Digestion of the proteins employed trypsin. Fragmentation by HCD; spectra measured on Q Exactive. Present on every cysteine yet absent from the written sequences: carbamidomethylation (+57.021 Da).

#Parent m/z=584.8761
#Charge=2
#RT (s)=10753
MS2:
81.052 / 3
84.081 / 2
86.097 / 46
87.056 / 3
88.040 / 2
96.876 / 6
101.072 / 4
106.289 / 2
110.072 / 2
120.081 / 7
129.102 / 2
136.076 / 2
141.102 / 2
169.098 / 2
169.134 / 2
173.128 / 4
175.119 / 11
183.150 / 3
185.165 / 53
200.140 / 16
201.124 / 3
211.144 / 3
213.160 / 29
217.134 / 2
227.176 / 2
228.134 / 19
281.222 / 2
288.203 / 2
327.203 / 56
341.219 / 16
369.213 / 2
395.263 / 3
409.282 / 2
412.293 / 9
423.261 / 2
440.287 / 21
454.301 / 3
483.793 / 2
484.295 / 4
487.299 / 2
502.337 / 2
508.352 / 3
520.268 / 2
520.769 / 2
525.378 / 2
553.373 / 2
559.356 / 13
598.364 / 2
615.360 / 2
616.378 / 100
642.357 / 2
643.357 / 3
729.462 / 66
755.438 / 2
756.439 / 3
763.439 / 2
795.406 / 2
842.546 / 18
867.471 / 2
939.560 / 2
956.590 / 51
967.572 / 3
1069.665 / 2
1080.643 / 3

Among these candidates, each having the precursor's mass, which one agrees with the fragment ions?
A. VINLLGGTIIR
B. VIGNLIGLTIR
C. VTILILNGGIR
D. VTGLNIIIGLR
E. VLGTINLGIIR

A

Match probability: 99%
Peaks accounted for: 86.097 imm L/I, 87.056 imm N, 175.119 y1, 185.165 a2, 200.140 int(IN-CO), 213.160 b2, 227.176 int(LL), 228.134 int(IN), 288.203 y2, 327.203 b3, 341.219 int(INL), 412.293 a4, 423.261 b4-NH3, 440.287 b4, 454.301 int(INLL), 502.337 y4, 525.378 a5, 553.373 b5, 559.356 y5, 598.364 y6-H2O, 616.378 y6, 729.462 y7, 842.546 y8, 939.560 y9-NH3, 956.590 y9, 1069.665 y10